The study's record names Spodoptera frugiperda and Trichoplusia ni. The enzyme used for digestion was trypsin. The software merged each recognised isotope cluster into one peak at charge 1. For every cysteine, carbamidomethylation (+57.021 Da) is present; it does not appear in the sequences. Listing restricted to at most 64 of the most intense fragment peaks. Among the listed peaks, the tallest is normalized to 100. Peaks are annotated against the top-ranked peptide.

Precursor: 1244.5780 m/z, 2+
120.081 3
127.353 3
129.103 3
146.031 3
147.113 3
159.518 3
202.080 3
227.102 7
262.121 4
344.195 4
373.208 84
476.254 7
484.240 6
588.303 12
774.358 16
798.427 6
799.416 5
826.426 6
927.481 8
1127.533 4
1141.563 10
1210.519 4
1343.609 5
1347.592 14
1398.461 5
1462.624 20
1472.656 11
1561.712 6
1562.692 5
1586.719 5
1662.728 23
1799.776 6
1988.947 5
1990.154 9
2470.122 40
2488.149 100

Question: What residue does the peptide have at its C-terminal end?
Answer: The residue is lysine (K).

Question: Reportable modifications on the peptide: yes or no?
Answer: No, nothing to report.

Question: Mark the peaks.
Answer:
147.113 y_1
373.208 y_3
588.303 y_5
774.358 y_7
1347.592 y_12
1462.624 y_13
1561.712 y_14
1662.728 y_15
1799.776 y_16
476.254 b_4
826.426 b_7
927.481 b_8
1141.563 b_10
1343.609 b_12
1472.656 b_13
129.103 y_1-H2O
484.240 y_4-NH3
1127.533 y_10-H2O
344.195 b_3-H2O
798.427 a_7
2488.149 precursor
227.102 internal-PE
262.121 internal-FN
120.081 imm. F

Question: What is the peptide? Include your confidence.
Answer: ITFNVNHTVDSDELEGESQPEK (confident, 99%)

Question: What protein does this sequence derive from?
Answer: Complement component 1 Q subcomponent-binding protein, mitochondrial isoform X1 (LOC113501991, A0A7E5WEL8, Trichoplusia ni), residues 147 to 168.